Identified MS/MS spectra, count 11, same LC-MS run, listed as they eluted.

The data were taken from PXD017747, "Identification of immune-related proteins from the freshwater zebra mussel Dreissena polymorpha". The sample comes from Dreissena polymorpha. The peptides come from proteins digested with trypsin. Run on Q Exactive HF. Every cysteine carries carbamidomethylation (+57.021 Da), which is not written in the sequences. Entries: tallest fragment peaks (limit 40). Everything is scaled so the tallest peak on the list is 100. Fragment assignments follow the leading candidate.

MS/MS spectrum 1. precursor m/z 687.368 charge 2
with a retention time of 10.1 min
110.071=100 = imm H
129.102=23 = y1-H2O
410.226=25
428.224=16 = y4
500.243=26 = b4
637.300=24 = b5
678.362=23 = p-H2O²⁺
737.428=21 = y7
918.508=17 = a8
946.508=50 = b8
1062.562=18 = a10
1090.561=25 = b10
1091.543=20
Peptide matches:
1) VERDHPLVSGHK - very likely, 90%
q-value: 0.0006 | From protein: Coronin (DPMN_178952, A0A9D4EDQ1)

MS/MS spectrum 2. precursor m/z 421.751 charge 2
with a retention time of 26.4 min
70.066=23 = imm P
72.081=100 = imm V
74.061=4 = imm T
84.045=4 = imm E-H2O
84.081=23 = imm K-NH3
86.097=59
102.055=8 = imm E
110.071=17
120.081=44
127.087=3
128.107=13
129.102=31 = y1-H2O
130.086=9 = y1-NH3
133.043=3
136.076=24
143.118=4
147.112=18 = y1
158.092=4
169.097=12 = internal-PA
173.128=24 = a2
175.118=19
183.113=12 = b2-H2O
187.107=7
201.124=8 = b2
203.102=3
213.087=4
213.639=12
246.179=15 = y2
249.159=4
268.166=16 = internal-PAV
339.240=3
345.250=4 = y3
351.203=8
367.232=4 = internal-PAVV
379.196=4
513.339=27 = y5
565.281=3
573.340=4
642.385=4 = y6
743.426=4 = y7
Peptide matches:
1) VTEPAVVK - near certain, 99%
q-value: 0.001

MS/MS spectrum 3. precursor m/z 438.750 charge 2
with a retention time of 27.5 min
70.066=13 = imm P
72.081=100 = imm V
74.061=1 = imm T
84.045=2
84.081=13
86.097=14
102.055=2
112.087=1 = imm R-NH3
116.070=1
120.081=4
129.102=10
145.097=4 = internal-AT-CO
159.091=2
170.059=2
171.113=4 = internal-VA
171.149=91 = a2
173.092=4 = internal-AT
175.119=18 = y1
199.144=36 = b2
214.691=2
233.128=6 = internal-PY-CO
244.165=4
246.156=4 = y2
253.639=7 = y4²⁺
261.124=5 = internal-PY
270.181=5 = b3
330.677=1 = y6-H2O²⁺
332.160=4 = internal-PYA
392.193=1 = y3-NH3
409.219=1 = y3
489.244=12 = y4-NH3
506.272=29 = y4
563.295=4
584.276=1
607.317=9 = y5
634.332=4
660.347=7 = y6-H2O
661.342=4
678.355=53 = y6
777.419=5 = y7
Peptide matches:
1) VVATPYAR - near certain, 99%
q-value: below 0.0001

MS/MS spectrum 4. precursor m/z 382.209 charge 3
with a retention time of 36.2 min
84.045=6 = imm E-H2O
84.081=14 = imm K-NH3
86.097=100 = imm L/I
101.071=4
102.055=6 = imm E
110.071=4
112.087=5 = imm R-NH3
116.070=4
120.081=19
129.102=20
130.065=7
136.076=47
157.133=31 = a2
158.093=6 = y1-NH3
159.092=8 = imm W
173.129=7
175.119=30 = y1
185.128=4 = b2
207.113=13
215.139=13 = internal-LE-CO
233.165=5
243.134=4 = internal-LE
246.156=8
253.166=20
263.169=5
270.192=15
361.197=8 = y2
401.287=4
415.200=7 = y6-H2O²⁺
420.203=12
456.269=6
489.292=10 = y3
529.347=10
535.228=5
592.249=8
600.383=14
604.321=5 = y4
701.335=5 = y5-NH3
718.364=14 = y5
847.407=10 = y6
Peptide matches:
1) AILENDKWR - near certain, 99%
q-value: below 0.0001 | From protein: Uncharacterized protein (DPMN_109177, A0A9D4QLQ9)

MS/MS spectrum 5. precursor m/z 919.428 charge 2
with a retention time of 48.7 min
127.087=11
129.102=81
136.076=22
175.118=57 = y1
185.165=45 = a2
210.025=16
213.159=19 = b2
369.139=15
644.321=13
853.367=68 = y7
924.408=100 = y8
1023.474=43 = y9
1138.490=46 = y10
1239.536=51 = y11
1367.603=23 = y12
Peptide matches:
1) VLEEQTDVASMTQACR - near certain, 99%
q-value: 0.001 | From protein: Uncharacterized protein (DPMN_181917, A0A9D4I448)

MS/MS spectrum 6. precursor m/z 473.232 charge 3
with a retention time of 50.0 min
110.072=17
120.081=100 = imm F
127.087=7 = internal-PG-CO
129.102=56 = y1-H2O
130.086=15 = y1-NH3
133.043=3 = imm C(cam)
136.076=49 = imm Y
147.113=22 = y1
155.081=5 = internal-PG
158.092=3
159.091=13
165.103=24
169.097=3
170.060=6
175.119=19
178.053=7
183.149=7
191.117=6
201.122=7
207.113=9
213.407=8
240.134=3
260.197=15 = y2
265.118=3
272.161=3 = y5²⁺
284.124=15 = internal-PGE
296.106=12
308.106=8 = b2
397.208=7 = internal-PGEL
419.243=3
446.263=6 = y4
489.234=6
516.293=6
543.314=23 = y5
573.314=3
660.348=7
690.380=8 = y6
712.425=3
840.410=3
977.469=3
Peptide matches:
1) FCYEKFPGELK - near certain, 99%
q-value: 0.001 | From protein: LIM zinc-binding domain-containing protein (DPMN_151155, A0A9D4J712)

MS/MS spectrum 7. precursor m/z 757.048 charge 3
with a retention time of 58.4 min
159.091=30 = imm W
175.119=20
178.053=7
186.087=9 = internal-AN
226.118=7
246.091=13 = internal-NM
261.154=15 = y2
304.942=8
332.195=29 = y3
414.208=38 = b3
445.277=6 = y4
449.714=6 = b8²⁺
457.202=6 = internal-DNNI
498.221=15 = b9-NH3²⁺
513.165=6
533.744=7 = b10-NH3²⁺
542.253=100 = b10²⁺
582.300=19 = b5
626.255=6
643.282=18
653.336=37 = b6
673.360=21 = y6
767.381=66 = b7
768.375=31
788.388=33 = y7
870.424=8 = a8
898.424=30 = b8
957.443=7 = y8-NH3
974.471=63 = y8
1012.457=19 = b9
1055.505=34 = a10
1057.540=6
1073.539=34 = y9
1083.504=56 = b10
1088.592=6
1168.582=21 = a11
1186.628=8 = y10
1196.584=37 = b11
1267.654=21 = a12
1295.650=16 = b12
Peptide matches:
1) RQEPAANMNALVWDNNIANK - very likely, 90%
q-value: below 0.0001 | From protein: SCP domain-containing protein (DPMN_187403, A0A9D4DN97)

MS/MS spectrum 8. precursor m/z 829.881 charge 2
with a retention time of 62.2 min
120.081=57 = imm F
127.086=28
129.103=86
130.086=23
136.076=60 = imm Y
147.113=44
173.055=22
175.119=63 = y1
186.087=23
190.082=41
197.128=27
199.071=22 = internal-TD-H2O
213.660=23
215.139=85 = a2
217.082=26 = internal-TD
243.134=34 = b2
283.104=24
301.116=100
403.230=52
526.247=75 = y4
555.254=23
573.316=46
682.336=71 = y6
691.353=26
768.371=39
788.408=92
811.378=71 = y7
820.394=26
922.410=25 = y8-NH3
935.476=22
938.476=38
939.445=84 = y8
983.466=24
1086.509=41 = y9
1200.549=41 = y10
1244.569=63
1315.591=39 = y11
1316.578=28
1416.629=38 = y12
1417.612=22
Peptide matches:
1) ELTDNFQEGVGYMR - near certain, 99%
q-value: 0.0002 | From protein: Uncharacterized protein (DPMN_024902, A0A9D4LQM6)

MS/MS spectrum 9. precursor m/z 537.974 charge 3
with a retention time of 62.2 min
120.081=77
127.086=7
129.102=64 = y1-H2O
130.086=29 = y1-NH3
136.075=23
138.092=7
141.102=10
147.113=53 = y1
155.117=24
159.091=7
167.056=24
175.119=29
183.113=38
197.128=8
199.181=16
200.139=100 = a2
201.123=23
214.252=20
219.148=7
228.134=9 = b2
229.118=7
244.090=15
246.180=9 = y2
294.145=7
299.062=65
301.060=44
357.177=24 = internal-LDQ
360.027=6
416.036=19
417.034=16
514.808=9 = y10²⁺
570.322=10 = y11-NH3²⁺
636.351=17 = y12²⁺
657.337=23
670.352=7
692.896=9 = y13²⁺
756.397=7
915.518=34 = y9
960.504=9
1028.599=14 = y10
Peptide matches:
1) NLLDQLGGKQDALVK - very likely, 90%
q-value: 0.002 | From protein: GPI transamidase component PIG-S (DPMN_167183, A0A9D4F096)

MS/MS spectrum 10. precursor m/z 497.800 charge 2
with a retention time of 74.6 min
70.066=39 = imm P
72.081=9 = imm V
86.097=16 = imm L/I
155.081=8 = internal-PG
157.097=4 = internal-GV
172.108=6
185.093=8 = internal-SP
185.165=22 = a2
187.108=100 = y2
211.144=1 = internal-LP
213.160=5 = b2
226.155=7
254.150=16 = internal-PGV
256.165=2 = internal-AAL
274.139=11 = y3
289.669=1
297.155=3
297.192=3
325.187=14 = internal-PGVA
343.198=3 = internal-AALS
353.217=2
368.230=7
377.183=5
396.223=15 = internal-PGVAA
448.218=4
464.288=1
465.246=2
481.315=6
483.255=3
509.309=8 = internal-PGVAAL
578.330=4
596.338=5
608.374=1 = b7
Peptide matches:
1) VLPGVAALSPA - very likely, 90%
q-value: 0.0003 | From protein: Phosphoglycerate kinase (DPMN_103136, A0A9D4H9A4)

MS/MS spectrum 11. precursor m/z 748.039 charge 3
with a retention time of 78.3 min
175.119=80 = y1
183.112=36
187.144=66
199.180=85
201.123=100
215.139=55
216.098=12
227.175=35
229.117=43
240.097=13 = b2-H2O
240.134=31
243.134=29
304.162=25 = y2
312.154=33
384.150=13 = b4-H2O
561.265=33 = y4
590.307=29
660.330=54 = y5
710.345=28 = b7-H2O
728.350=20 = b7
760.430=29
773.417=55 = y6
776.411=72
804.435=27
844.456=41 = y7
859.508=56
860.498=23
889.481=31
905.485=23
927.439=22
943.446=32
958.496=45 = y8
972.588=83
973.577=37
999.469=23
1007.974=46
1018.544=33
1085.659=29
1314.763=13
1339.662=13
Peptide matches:
1) EQSGLNVIEDAQNALVQEER - very likely, 90%
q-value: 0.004 | From protein: V-type proton ATPase subunit a (DPMN_026949, A0A9D4RD15)